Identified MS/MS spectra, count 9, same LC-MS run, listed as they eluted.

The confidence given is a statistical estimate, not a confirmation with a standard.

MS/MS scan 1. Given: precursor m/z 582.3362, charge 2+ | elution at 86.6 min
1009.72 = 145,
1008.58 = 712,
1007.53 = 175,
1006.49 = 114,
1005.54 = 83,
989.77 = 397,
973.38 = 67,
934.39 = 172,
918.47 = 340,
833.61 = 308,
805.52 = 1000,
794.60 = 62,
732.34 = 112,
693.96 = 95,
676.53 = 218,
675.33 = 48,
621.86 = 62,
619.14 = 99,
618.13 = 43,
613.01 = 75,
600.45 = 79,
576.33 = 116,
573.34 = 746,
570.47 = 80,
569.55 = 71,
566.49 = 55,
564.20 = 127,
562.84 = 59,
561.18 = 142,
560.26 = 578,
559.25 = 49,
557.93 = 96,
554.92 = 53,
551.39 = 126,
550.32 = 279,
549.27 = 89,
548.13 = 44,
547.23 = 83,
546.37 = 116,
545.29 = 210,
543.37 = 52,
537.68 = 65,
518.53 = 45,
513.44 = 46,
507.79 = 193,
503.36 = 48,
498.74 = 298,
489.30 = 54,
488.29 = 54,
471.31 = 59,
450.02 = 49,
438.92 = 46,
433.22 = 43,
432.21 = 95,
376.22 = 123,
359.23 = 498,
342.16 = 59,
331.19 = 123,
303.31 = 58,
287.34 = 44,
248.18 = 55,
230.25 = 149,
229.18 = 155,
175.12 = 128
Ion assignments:
y1: 175.12
y2-NH3: 229.18
a1: 303.31
b1: 331.19
y3-NH3: 342.16
y3: 359.23
b2: 432.21
y4-NH3: 471.31
y4: 488.29
b3: 545.29
p-H2O 2+: 573.34
y5: 619.14
b4: 676.53
y6: 732.34
b5: 805.52
y7: 833.61
b6: 918.47
b7: 989.77
Possible identities:
1) [+229.1629]-TTLMEIAR - 99%
Theoretical neutral mass: 1162.6583 Da; Share of listed intensity explained: 46%; Taxon: Paratrimastix pyriformis; Residues whose order the peaks leave open: none

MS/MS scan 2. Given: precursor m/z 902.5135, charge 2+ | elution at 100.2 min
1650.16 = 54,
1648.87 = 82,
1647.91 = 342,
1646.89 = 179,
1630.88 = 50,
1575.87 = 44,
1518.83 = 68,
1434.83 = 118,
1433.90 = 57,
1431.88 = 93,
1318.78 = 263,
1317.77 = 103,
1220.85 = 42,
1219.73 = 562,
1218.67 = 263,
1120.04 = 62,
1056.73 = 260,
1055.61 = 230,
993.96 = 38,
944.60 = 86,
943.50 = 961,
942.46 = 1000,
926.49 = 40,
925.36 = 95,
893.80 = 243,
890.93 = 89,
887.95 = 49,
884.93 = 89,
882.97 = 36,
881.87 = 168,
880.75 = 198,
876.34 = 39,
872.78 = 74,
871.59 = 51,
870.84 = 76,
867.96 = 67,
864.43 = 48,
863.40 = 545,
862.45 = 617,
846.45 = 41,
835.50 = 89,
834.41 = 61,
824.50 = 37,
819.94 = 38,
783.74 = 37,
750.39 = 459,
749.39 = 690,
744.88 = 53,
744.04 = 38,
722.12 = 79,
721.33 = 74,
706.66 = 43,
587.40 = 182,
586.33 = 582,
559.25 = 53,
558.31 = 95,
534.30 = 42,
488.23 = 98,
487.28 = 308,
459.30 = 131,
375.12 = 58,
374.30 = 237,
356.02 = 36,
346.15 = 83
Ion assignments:
a2: 346.15
b2: 374.30
b2 isotope: 375.12
a3: 459.30
b3: 487.28
b3 isotope: 488.23
a4: 558.31
b4: 586.33
b4 isotope: 587.40
a5: 721.33
b5: 749.39
a6: 834.41
b6: 862.45
p-H2O 2+: 893.80
y9-NH3: 925.36
y9-NH3 isotope: 926.49
y9: 942.46
y10: 1055.61
y11: 1218.67
y12: 1317.77
b12: 1433.90
Possible identities:
1) [+229.1629]-GSLVYIPTGSTQPVR - 99%
Theoretical neutral mass: 1803.0093 Da; Share of listed intensity explained: 47%; Residues whose order the peaks leave open: G1-S2, P7-Q12, P13-R15

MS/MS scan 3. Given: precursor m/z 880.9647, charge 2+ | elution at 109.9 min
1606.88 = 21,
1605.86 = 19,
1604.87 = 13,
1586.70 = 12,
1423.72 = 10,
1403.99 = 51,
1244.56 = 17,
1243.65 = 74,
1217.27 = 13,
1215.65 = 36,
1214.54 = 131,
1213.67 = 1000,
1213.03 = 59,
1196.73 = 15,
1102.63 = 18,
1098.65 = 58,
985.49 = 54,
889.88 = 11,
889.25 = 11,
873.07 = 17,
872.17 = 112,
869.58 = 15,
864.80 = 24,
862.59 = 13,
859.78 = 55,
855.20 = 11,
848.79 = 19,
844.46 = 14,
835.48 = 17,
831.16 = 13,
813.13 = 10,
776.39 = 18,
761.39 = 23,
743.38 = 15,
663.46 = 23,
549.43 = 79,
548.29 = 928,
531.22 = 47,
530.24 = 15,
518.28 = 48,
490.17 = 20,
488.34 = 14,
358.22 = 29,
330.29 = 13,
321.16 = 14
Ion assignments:
b1: 358.22
b2: 518.28
y4-NH3: 531.22
y4: 548.29
y4 isotope: 549.43
y5: 663.46
b4: 743.38
p-H2O 2+: 872.17
b6: 985.49
b7: 1098.65
b8: 1213.67
b8 isotope: 1214.54
y10: 1243.65
y10 isotope: 1244.56
b10: 1423.72
Possible identities:
1) [+229.1629]-QC[+57.0215]PQEILDPLYR - 99%
Theoretical neutral mass: 1759.9130 Da; Share of listed intensity explained: 81%; Taxon: Paratrimastix pyriformis; Residues whose order the peaks leave open: P3-Q4, E5-I6, P9-L10, Y11-R12

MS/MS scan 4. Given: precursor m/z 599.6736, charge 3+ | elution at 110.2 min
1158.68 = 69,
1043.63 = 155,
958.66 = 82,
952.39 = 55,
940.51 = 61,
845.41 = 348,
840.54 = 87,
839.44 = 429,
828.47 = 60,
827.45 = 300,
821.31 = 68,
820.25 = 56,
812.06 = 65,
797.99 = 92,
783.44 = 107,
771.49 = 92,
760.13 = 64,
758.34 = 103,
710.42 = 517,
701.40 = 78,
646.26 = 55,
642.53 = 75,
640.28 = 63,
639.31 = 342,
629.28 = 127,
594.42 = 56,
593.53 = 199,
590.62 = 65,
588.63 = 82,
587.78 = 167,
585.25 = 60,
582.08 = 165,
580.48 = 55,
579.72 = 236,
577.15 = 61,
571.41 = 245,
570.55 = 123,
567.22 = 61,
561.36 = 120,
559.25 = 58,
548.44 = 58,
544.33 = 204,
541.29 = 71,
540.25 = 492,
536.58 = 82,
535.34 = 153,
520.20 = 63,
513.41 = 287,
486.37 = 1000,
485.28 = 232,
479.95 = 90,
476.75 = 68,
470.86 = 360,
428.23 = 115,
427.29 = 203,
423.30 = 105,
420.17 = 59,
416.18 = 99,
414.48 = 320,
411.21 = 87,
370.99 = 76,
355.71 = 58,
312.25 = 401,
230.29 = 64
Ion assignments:
y2: 312.25
y6 2+: 355.71
y7-H2O 2+: 411.21
b2 or b7-H2O 2+: 414.48
y7 2+: 420.17
b7 2+: 423.30
y3: 427.29
b8-H2O 2+: 470.86
y8 2+: 476.75
b8 2+: 479.95
a3: 485.28
b3: 513.41
y9 2+: 520.20
b9-H2O 2+: 535.34
y4: 540.25
y4 isotope: 541.29
b9 2+: 544.33
b10 2+: 579.72
b11 2+: 629.28
y5: 639.31
y5 isotope: 640.28
b5: 701.40
y6: 710.42
b6: 758.34
b14 2+: 812.06
y7: 839.44
y7 isotope: 840.54
b7: 845.41
b8-H2O: 940.51
y8: 952.39
b8: 958.66
b10: 1158.68
Possible identities:
1) [+229.1629]-ALVSTGSIEAVLDHR - 99%
Theoretical neutral mass: 1795.9995 Da; Share of listed intensity explained: 59%; Taxon: Paratrimastix pyriformis; Residues whose order the peaks leave open: A1-V3, S4-T5

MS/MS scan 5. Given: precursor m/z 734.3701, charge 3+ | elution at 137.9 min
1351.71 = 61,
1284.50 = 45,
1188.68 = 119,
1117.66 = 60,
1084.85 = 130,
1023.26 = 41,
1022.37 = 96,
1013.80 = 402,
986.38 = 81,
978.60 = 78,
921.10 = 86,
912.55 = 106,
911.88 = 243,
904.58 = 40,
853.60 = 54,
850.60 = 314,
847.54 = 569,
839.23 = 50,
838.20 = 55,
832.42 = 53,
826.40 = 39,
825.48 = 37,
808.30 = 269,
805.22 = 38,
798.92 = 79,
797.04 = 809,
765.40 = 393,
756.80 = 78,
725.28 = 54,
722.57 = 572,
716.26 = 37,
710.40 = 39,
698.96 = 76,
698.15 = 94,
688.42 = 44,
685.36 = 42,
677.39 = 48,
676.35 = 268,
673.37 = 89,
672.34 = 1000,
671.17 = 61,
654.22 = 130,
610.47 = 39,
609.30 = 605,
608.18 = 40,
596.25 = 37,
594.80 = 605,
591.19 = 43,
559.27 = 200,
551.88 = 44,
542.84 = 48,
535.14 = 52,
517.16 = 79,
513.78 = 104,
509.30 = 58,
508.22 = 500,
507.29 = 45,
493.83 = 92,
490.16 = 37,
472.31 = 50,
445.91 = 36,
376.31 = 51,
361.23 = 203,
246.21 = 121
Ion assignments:
y2: 246.21
y3: 361.23
b2: 472.31
b7 2+: 493.83
y8 2+: 507.29
y4: 508.22
y4 isotope: 509.30
y9 2+: 542.84
b3 or b8 2+: 559.27
b9 2+: 594.80
y5: 609.30
y5 isotope: 610.47
b4: 672.34
b4 isotope: 673.37
b10 2+: 676.35
y11 2+: 688.42
y6: 722.57
y13 2+: 765.40
b12 2+: 797.04
b6: 826.40
y7-H2O: 832.42
b13 2+: 847.54
y7: 850.60
b14-H2O 2+: 911.88
b14 2+: 921.10
b15 2+: 978.60
b7: 986.38
y8 or b16 2+: 1013.80
b8: 1117.66
b9: 1188.68
b10: 1351.71
Possible identities:
1) [+229.1629]-EISIPGC[+57.0215]MAYQITFDAR - 99%
Theoretical neutral mass: 2200.0860 Da; Share of listed intensity explained: 78%; Residues whose order the peaks leave open: E1-I2, S3-I4, P5-G6, A16-R17

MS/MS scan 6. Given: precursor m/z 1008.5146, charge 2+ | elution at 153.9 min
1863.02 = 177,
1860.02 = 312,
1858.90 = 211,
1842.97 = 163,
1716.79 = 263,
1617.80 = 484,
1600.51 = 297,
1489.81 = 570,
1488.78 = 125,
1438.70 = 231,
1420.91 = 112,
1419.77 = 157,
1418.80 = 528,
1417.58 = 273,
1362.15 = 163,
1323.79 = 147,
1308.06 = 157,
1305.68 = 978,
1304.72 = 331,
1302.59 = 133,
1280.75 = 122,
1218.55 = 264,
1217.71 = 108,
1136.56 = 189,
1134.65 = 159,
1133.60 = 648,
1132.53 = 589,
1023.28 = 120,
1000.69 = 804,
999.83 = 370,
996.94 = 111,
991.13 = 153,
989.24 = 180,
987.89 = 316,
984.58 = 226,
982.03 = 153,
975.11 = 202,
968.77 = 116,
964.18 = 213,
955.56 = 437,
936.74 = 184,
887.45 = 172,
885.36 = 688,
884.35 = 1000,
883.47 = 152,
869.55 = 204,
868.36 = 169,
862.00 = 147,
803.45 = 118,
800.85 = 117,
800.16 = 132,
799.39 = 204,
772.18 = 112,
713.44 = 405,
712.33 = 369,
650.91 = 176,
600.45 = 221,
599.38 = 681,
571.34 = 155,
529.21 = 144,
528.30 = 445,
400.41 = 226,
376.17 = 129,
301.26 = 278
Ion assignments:
b1: 301.26
y3-NH3: 376.17
b2: 400.41
b3: 528.30
b3 isotope: 529.21
a4: 571.34
b4: 599.38
b4 isotope: 600.45
b5: 712.33
b6: 799.39
b7-H2O: 868.36
b7-NH3: 869.55
y7: 884.35
y7 isotope: 885.36
p-H2O 2+: 999.83
b9: 1132.53
y10: 1217.71
y11: 1304.72
y12: 1417.58
y13: 1488.78
Possible identities:
1) [+229.1629]-AVQAISSMDFSAWFAR - 99%
Theoretical neutral mass: 2015.0138 Da; Share of listed intensity explained: 37%; Taxon: Paratrimastix pyriformis; Residues whose order the peaks leave open: S7-D9, F10-R16

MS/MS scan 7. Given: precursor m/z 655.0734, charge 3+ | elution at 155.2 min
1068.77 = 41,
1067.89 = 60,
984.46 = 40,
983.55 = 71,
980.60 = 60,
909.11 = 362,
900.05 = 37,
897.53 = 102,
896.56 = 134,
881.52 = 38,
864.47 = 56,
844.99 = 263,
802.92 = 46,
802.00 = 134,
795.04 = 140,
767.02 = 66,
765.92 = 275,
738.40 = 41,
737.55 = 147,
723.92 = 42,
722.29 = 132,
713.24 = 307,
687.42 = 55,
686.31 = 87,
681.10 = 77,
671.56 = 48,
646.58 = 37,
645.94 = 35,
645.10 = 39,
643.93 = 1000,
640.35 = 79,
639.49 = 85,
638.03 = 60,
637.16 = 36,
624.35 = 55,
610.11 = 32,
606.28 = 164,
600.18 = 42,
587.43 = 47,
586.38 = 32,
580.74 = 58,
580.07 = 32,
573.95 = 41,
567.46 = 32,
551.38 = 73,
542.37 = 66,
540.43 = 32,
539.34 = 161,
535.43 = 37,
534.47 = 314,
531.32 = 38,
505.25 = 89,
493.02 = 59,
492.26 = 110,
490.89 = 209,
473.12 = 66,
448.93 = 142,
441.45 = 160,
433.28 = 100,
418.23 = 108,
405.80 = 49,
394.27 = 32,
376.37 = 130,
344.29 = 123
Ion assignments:
y1: 376.37
b7 2+: 441.45
y5 2+: 448.93
b8 2+: 490.89
y6 2+: 492.26
b9 2+: 534.47
y2: 539.34
y2 isotope: 540.43
b11 2+: 639.49
y3: 686.31
b12 2+: 713.24
b7: 881.52
y5: 896.56
b8: 980.60
y6: 983.55
y6 isotope: 984.46
Possible identities:
1) [+229.1629]-SLLPVAAVSPLFYK[+229.1629] - 90%
Theoretical neutral mass: 1962.1960 Da; Share of listed intensity explained: 30%; Taxon: Paratrimastix pyriformis; Residues whose order the peaks leave open: S1-A7, P10-L11

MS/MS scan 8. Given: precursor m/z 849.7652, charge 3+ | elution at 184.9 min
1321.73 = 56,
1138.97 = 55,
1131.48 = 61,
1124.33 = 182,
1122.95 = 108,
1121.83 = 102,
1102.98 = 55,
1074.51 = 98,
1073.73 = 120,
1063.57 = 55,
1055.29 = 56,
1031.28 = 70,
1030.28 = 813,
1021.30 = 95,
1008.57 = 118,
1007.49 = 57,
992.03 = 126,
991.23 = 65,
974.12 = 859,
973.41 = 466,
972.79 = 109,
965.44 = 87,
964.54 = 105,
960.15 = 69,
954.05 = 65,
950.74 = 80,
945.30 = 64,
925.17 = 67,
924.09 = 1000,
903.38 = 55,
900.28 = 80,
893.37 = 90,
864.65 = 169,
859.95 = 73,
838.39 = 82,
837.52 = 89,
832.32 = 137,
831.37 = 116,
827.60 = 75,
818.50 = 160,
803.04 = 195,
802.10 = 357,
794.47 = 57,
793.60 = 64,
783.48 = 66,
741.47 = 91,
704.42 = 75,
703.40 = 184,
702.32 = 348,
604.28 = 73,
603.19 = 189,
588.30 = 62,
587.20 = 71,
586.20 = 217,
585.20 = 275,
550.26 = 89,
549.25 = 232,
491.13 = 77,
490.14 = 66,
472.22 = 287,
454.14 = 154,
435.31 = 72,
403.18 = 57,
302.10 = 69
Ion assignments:
b2: 302.10
b3: 403.18
y3: 435.31
b4-H2O: 472.22
b4: 490.14
y4: 549.25
y4 isotope: 550.26
b5-H2O: 585.20
b5: 603.19
b5 isotope: 604.28
b6: 702.32
b6 isotope: 703.40
y14 2+: 802.10
b7: 831.37
b16 2+: 893.37
b8: 945.30
y17 2+: 973.41
y8: 1007.49
Possible identities:
1) [+42.0106]-MQTSLVENPSVAQLDETLNFLR - 90%
Theoretical neutral mass: 2546.2687 Da; Share of listed intensity explained: 31%; Taxon: Paratrimastix pyriformis; Residues whose order the peaks leave open: M1-Q2, P9-L14, D15-E16, T17-L18, F20-R22

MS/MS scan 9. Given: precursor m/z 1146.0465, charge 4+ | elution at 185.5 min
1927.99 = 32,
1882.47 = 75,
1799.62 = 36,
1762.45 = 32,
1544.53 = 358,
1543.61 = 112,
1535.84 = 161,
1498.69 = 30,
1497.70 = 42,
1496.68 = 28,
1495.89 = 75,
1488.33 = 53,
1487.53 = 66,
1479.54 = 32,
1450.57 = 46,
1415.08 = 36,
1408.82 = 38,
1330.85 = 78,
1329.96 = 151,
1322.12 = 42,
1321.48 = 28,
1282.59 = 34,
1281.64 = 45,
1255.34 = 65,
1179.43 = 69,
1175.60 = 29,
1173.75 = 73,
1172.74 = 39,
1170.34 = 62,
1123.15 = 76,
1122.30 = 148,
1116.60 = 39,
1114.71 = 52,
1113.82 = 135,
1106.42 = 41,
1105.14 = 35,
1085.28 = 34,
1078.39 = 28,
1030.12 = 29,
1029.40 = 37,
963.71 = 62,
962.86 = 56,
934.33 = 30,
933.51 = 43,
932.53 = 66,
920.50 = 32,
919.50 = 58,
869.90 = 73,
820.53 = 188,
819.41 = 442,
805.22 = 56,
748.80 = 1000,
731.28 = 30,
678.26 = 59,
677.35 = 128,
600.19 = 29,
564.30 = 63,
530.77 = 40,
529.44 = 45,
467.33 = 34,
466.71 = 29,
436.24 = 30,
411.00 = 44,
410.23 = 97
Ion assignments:
y5 2+: 410.23
b2: 529.44
y12 2+: 748.80
y5: 819.41
y5 isotope: 820.53
y6: 932.53
y6 isotope: 933.51
y18 2+: 1085.28
y19 2+: 1113.82
b8-H2O: 1116.60
b18 2+: 1122.30
y20 2+: 1170.34
y8: 1173.75
b9: 1281.64
b9 isotope: 1282.59
b22 2+: 1329.96
y12: 1495.89
b11: 1497.70
b11 isotope: 1498.69
b26 2+: 1543.61
Possible identities:
1) [+229.1629]-WIASC[+57.0215]DDGFSEWDGAMNAIGNMSVELPPGALQLPGC[+57.0215]EK[+229.1629] - 90%
Theoretical neutral mass: 4580.1526 Da; Share of listed intensity explained: 53%; Taxon: Paratrimastix pyriformis; Residues whose order the peaks leave open: W1-I2, A3-F9, S10-E11, W12-A18, N21-M22, S23-L26, P27-A30, L31-Q32, P34-K38

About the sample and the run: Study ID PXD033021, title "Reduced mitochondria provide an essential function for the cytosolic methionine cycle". organism=Paratrimastix pyriformis. Recorded for this sample: material: cells; tmt channels: differential centrifugation subcellular fractions (LOPIT). Digestion of the proteins employed trypsin. Instrument used: Orbitrap Fusion. Fragmentation used: CID. Expect fragment mass errors of up to 0.5 m/z.